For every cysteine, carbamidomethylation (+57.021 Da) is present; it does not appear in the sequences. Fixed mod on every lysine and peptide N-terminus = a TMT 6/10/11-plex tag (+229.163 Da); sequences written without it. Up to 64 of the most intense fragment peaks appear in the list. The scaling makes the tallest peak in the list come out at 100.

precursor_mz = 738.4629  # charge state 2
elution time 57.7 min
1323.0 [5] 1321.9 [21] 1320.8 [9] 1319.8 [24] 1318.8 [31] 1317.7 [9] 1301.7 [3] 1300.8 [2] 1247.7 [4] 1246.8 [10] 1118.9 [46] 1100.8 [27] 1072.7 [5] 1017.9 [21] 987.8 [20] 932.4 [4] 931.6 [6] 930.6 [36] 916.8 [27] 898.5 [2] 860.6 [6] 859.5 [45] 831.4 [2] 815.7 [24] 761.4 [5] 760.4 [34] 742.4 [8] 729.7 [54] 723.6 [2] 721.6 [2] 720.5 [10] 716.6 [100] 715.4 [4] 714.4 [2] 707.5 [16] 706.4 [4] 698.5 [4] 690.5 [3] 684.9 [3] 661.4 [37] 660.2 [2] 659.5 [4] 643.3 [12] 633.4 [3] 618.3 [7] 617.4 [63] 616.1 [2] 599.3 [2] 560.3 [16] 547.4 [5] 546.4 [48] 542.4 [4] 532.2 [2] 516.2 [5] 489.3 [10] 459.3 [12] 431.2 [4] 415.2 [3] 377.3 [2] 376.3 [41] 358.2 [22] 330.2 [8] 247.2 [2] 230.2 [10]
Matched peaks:
- 376.3: y1
- 489.3: y2
- 546.4: y3
- 617.4: y4
- 716.6: y5
- 815.7: y6
- 916.8: y7
- 1118.9: y9
- 358.2: b1
- 459.3: b2
- 560.3: b3
- 661.4: b4
- 760.4: b5
- 859.5: b6
- 930.6: b7
- 987.8: b8
- 698.5: y5-H2O
- 542.4: b3-H2O
- 643.3: b4-H2O
- 742.4: b5-H2O
- 330.2: a1
- 431.2: a2
- 532.2: a3
- 633.4: a4
- 1072.7: a9
- 1100.8: b9 or y9-H2O
- 729.7: precursor-H2O(2+)
- 377.3: y1 iso1
- 547.4: y3 iso1
- 618.3: y4 iso1
- 761.4: b5 iso1
- 860.6: b6 iso1
- 931.6: b7 iso1
Best hit: QTTTVVAGIK, 99%
Mods: only the fixed ones
Calculated mass: 1474.9125 Da
Backbone bonds with an ion: 9 of 9
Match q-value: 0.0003
Organism: Homo sapiens
Residues whose order the peaks leave open: none

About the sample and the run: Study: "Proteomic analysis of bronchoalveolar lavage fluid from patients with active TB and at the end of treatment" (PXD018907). The sample under study is from Homo sapiens. Sample conditions: material: bronchoalveolar lavage fluid supernatant; mixed groups: active TB pretreatment and end of treatment in one TMT set; extract: albumin and IgG depleted, C18 StageTip fractionated peptides; fraction: fraction 7. The protein sample was treated with trypsin for digestion. Setup: Orbitrap Fusion Lumos, CID. Low-resolution MS/MS; allow 0.5 m/z on fragment masses.